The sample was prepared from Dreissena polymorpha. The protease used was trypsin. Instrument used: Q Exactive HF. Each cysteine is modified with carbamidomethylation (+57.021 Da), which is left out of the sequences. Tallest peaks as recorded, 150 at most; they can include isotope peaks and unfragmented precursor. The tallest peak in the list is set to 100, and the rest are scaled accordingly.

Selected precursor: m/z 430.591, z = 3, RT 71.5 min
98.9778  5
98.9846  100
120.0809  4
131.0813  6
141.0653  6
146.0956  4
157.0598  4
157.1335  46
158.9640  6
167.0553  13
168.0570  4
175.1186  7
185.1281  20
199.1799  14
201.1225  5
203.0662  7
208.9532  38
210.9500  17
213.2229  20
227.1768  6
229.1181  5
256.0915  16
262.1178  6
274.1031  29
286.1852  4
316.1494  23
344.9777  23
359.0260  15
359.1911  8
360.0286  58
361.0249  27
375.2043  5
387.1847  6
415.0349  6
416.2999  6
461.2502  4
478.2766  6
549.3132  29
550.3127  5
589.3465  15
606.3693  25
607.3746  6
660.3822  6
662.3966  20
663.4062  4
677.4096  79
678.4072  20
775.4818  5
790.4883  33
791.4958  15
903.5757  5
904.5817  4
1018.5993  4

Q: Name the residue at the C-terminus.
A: K, lysine.

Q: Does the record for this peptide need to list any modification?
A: Yes, specifically oxidation to kynurenine on W8.

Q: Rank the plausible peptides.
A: LASDLLAW[+3.9949]IRK, probability 0.90

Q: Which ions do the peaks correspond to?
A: 416.2999 (y3); 606.3693 (y4); 677.4096 (y5); 790.4883 (y6); 903.5757 (y7); 1018.5993 (y8); 185.1281 (b2); 387.1847 (b4); 286.1852 (y2-NH3); 589.3465 (y4-NH3); 660.3822 (y5-NH3); 157.1335 (a2); 359.1911 (a4); 256.0915 (int(ASD-H2O)); 274.1031 (int(ASD)); 316.1494 (int(SDL)); 375.2043 (int(LAW[+3.9949])); 607.3746 (y4 isotope); 678.4072 (y5 isotope); 791.4958 (y6 isotope); 904.5817 (y7 isotope)

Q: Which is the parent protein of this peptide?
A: F-actin cross-linking protein (DPMN_090261, A0A9D4KXE1), residues 281 to 291.

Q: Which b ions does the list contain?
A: b2 and b4.

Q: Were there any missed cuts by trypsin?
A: Yes: after R10 (1 in all).

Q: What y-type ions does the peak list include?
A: y3, y4, y5, y6, y7 and y8.